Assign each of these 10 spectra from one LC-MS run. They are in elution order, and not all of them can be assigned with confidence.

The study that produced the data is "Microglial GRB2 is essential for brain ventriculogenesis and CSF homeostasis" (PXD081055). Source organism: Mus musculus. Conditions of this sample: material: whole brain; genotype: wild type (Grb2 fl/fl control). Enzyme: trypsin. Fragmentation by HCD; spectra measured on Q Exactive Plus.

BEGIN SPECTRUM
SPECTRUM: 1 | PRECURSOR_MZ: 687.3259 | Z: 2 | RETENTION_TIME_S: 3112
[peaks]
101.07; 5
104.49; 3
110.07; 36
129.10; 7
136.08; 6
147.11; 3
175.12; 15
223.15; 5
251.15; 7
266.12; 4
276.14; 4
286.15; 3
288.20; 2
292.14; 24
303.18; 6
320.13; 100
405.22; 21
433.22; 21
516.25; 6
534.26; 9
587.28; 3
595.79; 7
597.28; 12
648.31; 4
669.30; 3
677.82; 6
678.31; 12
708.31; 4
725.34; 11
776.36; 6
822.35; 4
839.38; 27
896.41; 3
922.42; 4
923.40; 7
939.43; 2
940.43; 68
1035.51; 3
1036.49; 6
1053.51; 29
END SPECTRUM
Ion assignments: 175.12 y1, 433.22 b4, 677.82 precursor-H2O^2, 678.31 precursor-NH3^2, 922.42 y8-H2O, 923.40 y8-NH3, 940.43 y8, 1035.51 y9-H2O, 1036.49 y9-NH3, 1053.51 y9
Possible peptides:
* TAM[Oxidation]LSLTDDSFR with an M+1 precursor | 55%

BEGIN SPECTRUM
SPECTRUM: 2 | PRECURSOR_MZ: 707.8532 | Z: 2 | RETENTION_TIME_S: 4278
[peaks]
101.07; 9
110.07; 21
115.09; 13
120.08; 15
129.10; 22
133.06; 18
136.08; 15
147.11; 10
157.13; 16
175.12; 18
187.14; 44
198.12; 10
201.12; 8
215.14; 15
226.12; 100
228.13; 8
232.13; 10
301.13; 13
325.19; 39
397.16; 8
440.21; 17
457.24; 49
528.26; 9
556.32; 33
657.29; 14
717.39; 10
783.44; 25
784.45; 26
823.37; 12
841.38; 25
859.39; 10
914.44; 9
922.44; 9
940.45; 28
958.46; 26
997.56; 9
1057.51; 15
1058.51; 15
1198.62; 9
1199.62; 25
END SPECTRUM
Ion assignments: 101.07 Imm-Q, 110.07 Imm-H, 133.06 y1, 136.08 Imm-Y, 232.13 y2, 301.13 b2, 325.19 int. VPQ, 397.16 b3-H2O, 440.21 y4-NH3, 457.24 y4, 528.26 b4, 657.29 b5, 841.38 b7-H2O, 859.39 b7, 940.45 b8-H2O, 958.46 b8
Possible peptides:
* HYNLETTVPQVN | 99%
Taxon: Mus musculus

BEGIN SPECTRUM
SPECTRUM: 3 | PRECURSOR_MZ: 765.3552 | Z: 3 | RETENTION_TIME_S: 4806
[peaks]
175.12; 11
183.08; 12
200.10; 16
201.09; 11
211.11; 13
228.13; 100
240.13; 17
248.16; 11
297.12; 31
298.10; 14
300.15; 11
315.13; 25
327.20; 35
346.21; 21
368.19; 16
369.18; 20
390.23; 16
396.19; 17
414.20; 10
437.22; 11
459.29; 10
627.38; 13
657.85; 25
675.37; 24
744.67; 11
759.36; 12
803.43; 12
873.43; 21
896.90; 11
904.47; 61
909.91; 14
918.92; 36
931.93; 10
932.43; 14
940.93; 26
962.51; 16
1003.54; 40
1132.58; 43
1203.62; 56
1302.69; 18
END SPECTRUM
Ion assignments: 183.08 b2-NH3, 200.10 b2, 240.13 int. PAA, 248.16 y2, 297.12 b3-H2O, 298.10 b3-NH3, 300.15 int. TTP, 315.13 b3, 369.18 int. PAAE, 390.23 y4, 396.19 b4-H2O, 414.20 b4, 437.22 y9^2, 759.36 precursor-H2O^3, 873.43 y9, 940.93 y20^2
Possible peptides:
* QADVPAAVTDAAATTPAAEDAATK plus a calcium ion in place of two protons (+37.947 Da), site not determined | 40%

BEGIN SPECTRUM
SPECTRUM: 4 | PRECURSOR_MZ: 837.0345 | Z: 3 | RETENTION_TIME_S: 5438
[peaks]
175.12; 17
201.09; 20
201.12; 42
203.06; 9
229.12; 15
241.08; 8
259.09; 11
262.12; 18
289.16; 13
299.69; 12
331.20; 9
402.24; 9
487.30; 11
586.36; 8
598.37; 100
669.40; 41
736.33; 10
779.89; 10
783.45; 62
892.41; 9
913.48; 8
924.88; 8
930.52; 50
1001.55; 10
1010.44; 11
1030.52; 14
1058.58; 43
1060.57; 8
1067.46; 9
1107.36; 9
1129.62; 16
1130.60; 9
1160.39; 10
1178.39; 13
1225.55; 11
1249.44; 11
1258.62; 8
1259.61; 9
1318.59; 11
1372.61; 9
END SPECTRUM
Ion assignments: 201.12 a2, 229.12 b2, 331.20 y3, 487.30 y4, 586.36 y5, 924.88 y16^2, 1030.52 y9, 1067.46 y19^2
Possible peptides:
* DLFN[Deamidated]GLDSEEENDGEEEVRPSK | 85%
Taxon: Mus musculus

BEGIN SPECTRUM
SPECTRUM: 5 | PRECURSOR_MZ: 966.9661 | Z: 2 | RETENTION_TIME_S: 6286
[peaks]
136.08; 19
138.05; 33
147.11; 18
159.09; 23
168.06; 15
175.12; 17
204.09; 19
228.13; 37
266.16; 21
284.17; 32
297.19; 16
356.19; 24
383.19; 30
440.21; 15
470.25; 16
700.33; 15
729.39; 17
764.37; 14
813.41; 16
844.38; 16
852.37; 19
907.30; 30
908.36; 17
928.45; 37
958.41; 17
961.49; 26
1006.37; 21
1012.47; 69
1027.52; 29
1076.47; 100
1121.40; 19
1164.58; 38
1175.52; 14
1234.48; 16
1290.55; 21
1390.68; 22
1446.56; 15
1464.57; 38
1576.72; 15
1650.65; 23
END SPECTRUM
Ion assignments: 147.11 y1, 159.09 Imm-W, 228.13 b2, 356.19 b3, 729.39 y6, 961.49 y8, 1390.68 y12
Possible peptides:
* VQQWDSQVTMGHLFQK with an M+1 precursor | 25%
* VQQ[Deamidated]WDSQVTMGHLFQK | 15%
* GFIGPGIDVPAPDM[Oxidation]STGER with an M+1 precursor | 10%
* VQQWDSQ[Deamidated]VTMGHLFQK | 5%

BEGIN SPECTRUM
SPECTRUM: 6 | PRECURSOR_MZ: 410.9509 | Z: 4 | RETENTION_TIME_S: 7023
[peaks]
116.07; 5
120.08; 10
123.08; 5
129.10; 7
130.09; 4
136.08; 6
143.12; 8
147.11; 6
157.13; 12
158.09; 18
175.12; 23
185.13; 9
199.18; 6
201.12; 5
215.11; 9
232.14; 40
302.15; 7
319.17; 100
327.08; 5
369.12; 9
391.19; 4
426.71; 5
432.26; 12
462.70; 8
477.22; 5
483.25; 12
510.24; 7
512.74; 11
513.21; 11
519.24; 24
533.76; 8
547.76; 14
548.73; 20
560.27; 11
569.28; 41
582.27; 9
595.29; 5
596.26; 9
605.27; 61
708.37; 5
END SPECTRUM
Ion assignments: 157.13 a2, 158.09 y1-NH3, 175.12 y1, 185.13 b2, 215.11 y2-NH3, 232.14 y2, 302.15 y3-NH3, 319.17 y3, 432.26 y4
Possible peptides:
* LAVEALSSLDGDLSGR with a calcium ion in place of two protons (+37.947 Da); the site is not settled | 40%

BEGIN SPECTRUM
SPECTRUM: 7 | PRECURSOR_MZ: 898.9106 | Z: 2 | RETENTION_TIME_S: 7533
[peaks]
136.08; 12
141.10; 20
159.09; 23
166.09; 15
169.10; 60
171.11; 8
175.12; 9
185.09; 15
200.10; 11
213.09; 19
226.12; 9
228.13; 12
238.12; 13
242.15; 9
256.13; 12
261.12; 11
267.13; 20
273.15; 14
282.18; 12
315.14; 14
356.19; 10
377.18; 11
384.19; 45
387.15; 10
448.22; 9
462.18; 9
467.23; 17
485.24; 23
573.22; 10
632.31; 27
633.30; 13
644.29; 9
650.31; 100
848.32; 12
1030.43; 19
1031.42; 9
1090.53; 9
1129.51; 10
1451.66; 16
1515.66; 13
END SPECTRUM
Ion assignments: none
Possible peptides: no reliable match

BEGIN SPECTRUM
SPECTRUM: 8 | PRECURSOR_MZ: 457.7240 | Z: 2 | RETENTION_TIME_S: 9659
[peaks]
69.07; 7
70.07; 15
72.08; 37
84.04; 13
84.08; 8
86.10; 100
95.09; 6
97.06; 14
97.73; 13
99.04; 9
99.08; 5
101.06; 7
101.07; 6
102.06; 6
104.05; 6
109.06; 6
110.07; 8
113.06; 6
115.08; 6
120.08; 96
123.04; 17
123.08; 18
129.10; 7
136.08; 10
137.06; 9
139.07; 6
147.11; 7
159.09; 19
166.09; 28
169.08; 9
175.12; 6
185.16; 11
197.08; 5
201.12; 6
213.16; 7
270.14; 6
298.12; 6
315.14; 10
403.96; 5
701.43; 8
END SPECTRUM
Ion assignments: none
Possible peptides: unassigned

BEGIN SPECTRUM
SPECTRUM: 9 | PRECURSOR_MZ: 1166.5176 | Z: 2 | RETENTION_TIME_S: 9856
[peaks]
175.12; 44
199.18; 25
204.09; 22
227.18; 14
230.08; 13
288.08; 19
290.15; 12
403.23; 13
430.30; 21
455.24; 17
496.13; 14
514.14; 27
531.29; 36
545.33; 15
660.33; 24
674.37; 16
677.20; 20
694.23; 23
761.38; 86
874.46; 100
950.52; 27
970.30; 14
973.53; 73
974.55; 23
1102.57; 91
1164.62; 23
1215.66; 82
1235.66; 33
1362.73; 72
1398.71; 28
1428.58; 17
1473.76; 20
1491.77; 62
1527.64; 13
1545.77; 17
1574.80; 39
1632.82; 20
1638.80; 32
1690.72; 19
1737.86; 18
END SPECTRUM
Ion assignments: 175.12 y1, 288.08 b3, 290.15 y2, 403.23 y3, 514.14 b5-NH3, 531.29 y4, 660.33 y5, 677.20 b6-NH3, 694.23 b6, 761.38 y6, 874.46 y7, 970.30 b8, 973.53 y8, 1102.57 y9, 1215.66 y10, 1362.73 y11, 1473.76 y12-H2O, 1491.77 y12, 1574.80 y13-CH4SO, 1638.80 y13, 1737.86 y14-CH4SO
Possible peptides:
* N[Deamidated]GDENYM[Oxidation]EFLEVLTEQLDR | 95%
Taxon: Mus musculus

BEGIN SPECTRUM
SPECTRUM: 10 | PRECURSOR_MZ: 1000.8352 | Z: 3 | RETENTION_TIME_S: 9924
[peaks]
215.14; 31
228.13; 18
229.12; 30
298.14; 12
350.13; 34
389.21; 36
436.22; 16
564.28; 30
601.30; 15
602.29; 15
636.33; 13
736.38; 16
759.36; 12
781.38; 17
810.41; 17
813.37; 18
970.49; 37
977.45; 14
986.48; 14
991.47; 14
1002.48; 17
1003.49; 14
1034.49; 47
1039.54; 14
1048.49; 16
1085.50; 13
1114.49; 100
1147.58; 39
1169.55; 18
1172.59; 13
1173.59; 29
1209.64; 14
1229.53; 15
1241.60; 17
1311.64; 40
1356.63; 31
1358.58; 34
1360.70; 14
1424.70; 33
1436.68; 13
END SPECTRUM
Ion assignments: 389.21 y3, 601.30 b6, 813.37 b8, 970.49 y9-CH4SO, 977.45 y8, 1034.49 y9, 1147.58 y10, 1360.70 y12
Possible peptides:
* GMVEALPDGLSVEDILNVLGM[Oxidation]ENVVNQK with an M+1 precursor | 65%
* GMVEALPDGLSVEDILN[Deamidated]VLGM[Oxidation]ENVVNQK | 25%
A deamidated peptide is hard to tell from a heavier isotope of the unmodified one.
Taxon: Mus musculus